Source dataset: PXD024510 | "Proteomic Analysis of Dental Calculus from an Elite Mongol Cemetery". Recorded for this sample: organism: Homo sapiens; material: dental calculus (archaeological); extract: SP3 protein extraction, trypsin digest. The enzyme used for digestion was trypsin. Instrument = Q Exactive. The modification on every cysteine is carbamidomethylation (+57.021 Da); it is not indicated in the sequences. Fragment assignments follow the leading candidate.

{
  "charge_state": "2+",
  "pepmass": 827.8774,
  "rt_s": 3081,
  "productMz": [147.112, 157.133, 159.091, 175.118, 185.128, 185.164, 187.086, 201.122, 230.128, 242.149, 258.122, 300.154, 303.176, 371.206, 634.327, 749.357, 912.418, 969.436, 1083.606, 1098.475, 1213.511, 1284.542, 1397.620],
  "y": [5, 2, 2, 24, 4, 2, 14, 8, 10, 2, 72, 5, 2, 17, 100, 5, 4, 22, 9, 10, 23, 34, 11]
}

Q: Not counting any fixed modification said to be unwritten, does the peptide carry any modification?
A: No, there is none to report.

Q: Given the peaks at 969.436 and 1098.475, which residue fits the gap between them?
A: The difference is 129.039, which corresponds to glutamate (E), residue mass 129.043.

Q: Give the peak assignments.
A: int LA-CO at 157.133; Imm-W at 159.091; y1 at 175.118; int LA at 185.128; a2 at 230.128; b2 at 258.122; int LAD at 300.154; y3 at 303.176; b3 at 371.206; y6 at 634.327; y7 at 749.357; y8 at 912.418; y9 at 969.436; y10 at 1098.475; y11 at 1213.511; y12 at 1284.542; y13 at 1397.620

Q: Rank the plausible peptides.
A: AWLADEGYDPAYGAR
Conf.: 0.99

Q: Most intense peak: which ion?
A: Ion: y6. m/z: 634.327. Corresponds to the last 6 residues (PAYGAR), charge 1+.

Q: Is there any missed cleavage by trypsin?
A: Zero missed sites.